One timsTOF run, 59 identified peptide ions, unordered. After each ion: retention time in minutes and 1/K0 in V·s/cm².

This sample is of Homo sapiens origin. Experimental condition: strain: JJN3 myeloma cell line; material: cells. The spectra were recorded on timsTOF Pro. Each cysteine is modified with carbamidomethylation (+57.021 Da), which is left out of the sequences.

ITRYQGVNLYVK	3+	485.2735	55.4	0.795
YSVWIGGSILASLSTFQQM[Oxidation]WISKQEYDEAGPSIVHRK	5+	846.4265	113.8	1.029
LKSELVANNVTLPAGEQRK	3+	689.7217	54.4	0.923
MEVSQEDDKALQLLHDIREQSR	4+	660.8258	85.8	0.855
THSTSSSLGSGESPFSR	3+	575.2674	45.0	0.780
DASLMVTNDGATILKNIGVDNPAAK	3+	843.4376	98.9	0.965
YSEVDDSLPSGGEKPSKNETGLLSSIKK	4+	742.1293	64.7	0.925
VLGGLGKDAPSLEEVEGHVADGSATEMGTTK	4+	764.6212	86.2	1.001
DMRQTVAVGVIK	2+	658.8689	58.1	0.941
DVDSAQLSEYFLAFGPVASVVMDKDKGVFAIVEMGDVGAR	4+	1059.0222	118.7	1.163
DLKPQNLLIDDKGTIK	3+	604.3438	70.1	0.866
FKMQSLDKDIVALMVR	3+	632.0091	96.1	0.850
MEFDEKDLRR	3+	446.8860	45.3	0.735
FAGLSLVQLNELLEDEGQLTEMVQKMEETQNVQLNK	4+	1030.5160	118.2	1.164
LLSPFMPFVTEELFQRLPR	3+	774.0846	113.1	0.951
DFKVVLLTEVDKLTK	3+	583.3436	98.7	0.891
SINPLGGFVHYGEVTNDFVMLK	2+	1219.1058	104.5	1.299
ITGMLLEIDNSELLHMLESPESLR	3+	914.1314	112.5	0.970
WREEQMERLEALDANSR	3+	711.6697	66.7	0.879
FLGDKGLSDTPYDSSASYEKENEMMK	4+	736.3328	75.1	0.941
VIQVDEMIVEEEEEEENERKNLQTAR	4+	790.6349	90.5	0.970
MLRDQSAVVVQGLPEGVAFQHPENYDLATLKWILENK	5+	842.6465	102.6	1.057
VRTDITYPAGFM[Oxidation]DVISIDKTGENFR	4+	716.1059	91.9	0.949
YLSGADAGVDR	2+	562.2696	41.9	0.856
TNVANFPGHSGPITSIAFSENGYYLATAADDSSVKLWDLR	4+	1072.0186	107.0	1.153
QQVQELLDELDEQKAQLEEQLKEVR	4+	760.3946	103.5	0.987
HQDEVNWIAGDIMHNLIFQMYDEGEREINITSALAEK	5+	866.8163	117.0	1.024
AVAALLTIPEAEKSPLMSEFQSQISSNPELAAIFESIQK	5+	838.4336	117.7	1.041
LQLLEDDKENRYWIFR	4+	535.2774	91.1	0.829
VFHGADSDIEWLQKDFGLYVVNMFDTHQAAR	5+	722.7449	110.7	0.915
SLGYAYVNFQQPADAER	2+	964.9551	80.5	1.122
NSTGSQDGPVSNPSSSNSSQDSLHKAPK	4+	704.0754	36.6	0.877
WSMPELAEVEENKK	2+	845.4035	78.5	1.090
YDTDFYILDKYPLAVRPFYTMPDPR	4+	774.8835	105.8	1.042
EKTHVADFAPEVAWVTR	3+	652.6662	80.9	0.836
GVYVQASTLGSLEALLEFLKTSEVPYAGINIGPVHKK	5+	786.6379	114.3	1.002
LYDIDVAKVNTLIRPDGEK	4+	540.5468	85.0	0.874
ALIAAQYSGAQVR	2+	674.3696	58.4	0.960
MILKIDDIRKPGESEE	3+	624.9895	64.4	0.848
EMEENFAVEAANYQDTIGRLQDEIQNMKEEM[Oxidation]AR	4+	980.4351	102.4	1.043
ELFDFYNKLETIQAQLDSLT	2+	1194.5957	116.7	1.284
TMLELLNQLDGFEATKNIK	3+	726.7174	104.6	0.983
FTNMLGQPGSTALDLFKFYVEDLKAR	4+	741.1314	111.9	0.963
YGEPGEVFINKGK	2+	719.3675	52.0	0.983
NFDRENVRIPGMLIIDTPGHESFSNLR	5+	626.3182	91.6	0.944
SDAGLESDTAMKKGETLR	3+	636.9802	45.4	0.886
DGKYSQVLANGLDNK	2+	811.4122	58.0	1.014
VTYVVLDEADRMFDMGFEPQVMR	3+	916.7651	109.1	1.092
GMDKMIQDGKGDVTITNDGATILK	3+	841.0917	76.5	0.955
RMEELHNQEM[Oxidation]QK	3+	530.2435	11.5	0.794
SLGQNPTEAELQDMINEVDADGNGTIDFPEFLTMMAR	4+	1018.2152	118.8	1.158
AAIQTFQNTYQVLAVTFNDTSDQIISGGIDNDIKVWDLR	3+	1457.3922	118.4	1.225
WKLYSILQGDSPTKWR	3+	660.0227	89.1	0.922
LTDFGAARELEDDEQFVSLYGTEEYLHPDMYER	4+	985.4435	106.0	1.128
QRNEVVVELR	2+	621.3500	43.5	0.920
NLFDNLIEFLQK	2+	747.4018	117.0	1.004
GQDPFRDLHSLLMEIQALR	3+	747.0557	111.9	0.926
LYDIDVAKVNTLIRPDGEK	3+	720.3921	85.0	0.938
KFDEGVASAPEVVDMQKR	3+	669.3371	60.0	0.913